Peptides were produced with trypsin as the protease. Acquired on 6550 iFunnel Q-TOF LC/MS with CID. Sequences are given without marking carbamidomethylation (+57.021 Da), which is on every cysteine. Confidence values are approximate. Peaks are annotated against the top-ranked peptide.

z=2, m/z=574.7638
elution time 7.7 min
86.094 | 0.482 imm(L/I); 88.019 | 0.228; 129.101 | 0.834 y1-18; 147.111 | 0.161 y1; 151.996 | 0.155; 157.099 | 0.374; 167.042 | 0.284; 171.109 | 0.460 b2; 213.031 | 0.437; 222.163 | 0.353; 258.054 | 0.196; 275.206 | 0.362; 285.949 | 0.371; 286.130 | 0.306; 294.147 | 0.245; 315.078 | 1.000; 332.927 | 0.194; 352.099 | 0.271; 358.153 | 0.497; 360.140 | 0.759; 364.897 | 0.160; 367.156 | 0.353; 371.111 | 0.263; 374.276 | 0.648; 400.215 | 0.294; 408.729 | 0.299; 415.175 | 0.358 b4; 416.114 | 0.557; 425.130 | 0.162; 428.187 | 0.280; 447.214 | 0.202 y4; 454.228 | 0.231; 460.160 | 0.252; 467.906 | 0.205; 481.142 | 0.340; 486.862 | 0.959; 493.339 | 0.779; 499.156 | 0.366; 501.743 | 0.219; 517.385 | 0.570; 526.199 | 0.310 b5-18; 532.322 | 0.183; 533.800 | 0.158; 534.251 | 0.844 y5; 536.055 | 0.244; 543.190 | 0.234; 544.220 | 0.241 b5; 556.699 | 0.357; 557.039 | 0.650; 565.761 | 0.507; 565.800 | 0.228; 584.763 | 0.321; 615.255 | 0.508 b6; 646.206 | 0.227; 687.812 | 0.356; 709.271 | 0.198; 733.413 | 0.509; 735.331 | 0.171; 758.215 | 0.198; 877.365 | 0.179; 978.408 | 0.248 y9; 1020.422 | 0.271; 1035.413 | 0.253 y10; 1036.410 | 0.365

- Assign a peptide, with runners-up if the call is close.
  - LGDEEASDANK (confidence 90%)

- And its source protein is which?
  Hyaluronan/mRNA-binding protein domain-containing protein (L484_024026, W9RPW5, Morus notabilis), residues 235 to 245.

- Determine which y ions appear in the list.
  y1, y4, y5, y9 and y10.

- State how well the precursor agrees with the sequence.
  The calculated m/z comes out at 574.7569, for an error of +11.9 ppm.

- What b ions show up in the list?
  b2, b4, b5 and b6.